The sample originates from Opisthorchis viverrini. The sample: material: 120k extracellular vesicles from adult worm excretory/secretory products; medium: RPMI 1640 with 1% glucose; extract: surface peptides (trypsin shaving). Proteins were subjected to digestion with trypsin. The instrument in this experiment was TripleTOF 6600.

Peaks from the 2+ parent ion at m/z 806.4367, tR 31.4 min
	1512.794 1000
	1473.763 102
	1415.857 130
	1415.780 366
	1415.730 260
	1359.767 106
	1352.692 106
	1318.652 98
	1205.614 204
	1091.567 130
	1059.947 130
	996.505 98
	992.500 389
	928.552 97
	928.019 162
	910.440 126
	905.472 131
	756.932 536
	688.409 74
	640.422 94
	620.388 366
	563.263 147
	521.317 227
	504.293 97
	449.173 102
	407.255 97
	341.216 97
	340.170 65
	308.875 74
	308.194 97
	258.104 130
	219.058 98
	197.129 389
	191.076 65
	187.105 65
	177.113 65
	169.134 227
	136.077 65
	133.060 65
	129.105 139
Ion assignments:
mz,ion
905.47,y8
992.50,y9 +S
1091.57,y10 +V
1205.61,y11 +N
1415.78,y13 +PL
1512.79,y14 +P
197.13,b2 +VP
521.32,b5 +PLN
620.39,b6 +V
996.51,b10
1352.69,b13 +VEQ
169.13,a2
187.11,internal VS
308.19,internal PPL
Top hit: VPPLNVSGMTVEQLK [very strong, 99%]
Theoretical neutral mass: 1610.8702 Da | Bonds covered: 8 of 14 | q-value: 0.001 | Residues the ladder does not order: P3-L4, G8-T10, V11-Q13, L14-K15